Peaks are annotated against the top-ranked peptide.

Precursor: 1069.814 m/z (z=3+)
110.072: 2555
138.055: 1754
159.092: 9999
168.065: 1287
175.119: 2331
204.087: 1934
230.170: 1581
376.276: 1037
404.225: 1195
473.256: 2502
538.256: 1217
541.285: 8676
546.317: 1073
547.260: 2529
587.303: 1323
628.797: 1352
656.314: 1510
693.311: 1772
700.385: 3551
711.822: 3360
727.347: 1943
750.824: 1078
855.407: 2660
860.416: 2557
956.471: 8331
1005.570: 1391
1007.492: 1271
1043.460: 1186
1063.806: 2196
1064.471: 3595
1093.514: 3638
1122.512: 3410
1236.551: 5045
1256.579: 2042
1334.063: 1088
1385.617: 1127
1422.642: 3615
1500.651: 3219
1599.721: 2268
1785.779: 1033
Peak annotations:
175.119  y1 +R
404.225  y4 +SAA
541.285  y5 +H
656.314  y6 +D
727.347  y7 +A
855.407  y8 +Q
956.471  y9 +T
1093.514  y10 +H
547.260  y10 2+
1256.579  y11 +Y
628.797  y11 2+
1385.617  y12 +E
693.311  y12 2+
1500.651  y13 +D
750.824  y13 2+
1599.721  y14 +V
1785.779  y15 +W
1043.460  y17 2+ +NW
473.256  b2 +(tmt)-QN(deam)
587.303  b3 +N
700.385  b4 +I
860.416  b5 +C(cam)
1007.492  b6 +F
1122.512  b7 +D
1236.551  b8 +N
1422.642  b9 +W
1334.063  b19 2+
538.256  y10-H2O 2+
1063.806  prec-H2O 3+
110.072  imm. H
159.092  imm. W
230.170  cleaved tag
Candidate: (tmt)-QN(deam)NIC(cam)FDNWWVDEYHTQADHSAAR [70%]; or (tmt)-Q(deam)NNIC(cam)FDNWWVDEYHTQADHSAAR [25%]
Observed mass: 3206.420 Da

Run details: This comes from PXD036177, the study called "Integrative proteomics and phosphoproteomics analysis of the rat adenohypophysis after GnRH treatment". Source species: Rattus norvegicus. Conditions of this sample: material: adenohypophysis; multiplexed conditions: negative control and GnRH (gonadorelin) treated. The peptides result from digestion with trypsin. Instrument: Q Exactive HF, HCD.